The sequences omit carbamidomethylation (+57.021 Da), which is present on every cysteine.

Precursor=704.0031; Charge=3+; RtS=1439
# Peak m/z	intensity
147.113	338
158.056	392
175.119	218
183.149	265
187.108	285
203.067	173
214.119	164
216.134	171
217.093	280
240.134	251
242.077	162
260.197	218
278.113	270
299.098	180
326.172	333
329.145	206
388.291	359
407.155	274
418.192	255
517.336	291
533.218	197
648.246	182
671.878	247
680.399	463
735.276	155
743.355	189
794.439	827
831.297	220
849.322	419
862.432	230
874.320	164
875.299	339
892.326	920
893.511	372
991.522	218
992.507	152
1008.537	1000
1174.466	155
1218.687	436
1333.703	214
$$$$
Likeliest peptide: [+43.0058]-GGSDDSSKDPIDVNYEKLK
Estimated confidence: very strong, 99%
Mods: carbamylation on the N-terminus; Precursor mass error: +0.6 ppm; Matched intensity: 69%; From protein: Poly [ADP-ribose] polymerase 1 (PARP1, P09874); Order taken from the database: G1-G2, S3-K8, P10-I11
Ions assigned:
ion	m/z
y1	147.113
b2	158.056
SD internal	203.067
VN internal	214.119
SK internal	216.134
a3	217.093
y2	260.197
NY internal	278.113
DPI internal	326.172
DVN internal	329.145
y3	388.291
NYE internal	407.155
DSSK internal	418.192
y4	517.336
y5	680.399
y6	794.439
b9-18	874.320
b9-17	875.299
b9	892.326
y7	893.511
y8	1008.537
y10	1218.687
y11	1333.703

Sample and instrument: The sample was prepared from Homo sapiens. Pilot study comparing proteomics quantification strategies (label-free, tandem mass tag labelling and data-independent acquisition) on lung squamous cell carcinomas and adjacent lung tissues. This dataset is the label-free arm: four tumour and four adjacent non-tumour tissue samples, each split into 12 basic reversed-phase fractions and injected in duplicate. Conditions of this sample: material: lung tissue; clinical group: lung squamous cell carcinoma tumor; method: label-free LC-MS/MS, Q Exactive, basic reversed-phase fractionation; fraction: bRPLC fraction 03. Digestion of the proteins employed trypsin. Fragmentation type: HCD.